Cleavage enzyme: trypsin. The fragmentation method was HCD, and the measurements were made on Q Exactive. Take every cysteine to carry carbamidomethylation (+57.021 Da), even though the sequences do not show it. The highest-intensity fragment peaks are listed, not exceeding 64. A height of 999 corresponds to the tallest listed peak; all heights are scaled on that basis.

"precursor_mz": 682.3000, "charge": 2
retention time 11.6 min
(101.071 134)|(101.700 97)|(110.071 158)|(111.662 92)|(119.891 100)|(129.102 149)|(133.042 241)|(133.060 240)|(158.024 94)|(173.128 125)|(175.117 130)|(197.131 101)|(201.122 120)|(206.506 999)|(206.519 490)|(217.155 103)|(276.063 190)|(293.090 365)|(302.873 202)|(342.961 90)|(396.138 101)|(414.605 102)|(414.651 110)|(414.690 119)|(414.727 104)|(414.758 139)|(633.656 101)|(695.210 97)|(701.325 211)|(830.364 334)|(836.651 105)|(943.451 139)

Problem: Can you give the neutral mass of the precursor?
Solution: 1362.585 Da, where the mass equals 2 times (m/z − 1.00728).

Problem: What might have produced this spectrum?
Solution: TVYHAEEIQCN (firm, 99%)

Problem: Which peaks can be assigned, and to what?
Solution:
immonium Q	101.071
immonium H	110.071
immonium C(cam)	133.042
y1	133.060
a2	173.128
b2	201.122
y2-NH3	276.063
y2	293.090
b6	701.325
b7	830.364
b8	943.451